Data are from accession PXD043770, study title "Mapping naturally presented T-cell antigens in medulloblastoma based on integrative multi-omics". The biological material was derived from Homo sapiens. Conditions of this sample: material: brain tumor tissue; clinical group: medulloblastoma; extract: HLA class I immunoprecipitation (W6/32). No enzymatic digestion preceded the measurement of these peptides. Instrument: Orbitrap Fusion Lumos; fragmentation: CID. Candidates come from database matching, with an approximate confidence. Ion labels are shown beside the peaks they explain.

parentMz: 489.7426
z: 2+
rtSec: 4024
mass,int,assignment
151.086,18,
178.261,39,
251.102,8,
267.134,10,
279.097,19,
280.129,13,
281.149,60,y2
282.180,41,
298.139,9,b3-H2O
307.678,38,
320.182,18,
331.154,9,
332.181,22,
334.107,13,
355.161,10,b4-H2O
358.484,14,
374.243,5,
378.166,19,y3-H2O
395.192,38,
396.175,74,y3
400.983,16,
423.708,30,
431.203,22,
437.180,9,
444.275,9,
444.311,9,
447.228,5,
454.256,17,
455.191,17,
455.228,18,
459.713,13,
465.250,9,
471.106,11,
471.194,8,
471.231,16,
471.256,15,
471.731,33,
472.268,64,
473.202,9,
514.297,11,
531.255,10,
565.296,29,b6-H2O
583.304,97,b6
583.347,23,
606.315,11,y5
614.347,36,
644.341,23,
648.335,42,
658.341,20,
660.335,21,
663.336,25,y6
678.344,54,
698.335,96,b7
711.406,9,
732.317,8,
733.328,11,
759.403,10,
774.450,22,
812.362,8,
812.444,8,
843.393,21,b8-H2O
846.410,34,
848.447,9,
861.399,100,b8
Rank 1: ESVGPIDYV [0.99]
Formula: C44H67N9O16
Calculated mass: 977.4706 Da
Precursor mass error: +0.1 ppm
Share of listed intensity explained: 36%
Cleavages seen: 5 of 8
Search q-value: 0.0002
Another precursor seems to contribute: VTVPSVQTF/2 at m/z 489.27, with y2 267.134, y3 395.192, b6 583.347, y6 678.344, b7 711.406